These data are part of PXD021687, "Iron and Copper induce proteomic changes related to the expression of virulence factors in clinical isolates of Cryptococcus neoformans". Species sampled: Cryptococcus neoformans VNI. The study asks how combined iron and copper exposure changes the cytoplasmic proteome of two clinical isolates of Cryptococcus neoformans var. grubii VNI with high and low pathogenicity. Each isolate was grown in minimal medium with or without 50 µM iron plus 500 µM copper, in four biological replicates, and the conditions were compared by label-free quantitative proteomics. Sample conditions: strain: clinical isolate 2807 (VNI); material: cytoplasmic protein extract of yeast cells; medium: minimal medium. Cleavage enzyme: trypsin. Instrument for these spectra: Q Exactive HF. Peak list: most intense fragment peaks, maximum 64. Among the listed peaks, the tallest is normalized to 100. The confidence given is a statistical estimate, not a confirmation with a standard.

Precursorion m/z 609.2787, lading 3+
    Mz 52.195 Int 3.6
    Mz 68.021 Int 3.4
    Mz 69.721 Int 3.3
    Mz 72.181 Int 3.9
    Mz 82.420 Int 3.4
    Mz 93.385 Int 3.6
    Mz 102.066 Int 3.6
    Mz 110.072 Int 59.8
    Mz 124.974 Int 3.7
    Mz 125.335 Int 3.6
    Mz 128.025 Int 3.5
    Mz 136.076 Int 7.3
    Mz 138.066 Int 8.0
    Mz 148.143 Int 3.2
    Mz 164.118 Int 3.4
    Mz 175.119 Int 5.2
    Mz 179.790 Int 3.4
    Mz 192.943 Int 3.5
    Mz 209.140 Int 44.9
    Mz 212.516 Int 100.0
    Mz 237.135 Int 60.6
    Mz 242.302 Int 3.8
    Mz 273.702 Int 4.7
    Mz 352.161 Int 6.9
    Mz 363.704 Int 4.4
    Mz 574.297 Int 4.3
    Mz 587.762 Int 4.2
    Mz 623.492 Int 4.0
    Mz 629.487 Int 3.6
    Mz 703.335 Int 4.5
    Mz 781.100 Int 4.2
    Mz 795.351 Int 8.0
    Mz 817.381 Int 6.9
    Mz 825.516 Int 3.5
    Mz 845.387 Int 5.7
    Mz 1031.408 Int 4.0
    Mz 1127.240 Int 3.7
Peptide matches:
1. HVDTAQGYHNEENVGR: very likely
PTMs: none; Calculated mass: 1824.8139 Da; Share of listed intensity explained: 52%; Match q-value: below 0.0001; From protein: Aldo-keto reductase (CNAG_01615, J9W167); Protein's organism: Cryptococcus neoformans; Residues whose order the peaks leave open: H1-V2, T4-Q6, G7-H9, E12-G15
Peak assignments: 110.072 imm(H), 136.076 imm(Y), 175.119 y1, 209.140 a2, 237.135 b2, 352.161 b3, 574.297 y5, 587.762 y10^2, 703.335 y6, 795.351 y14^2, 817.381 y7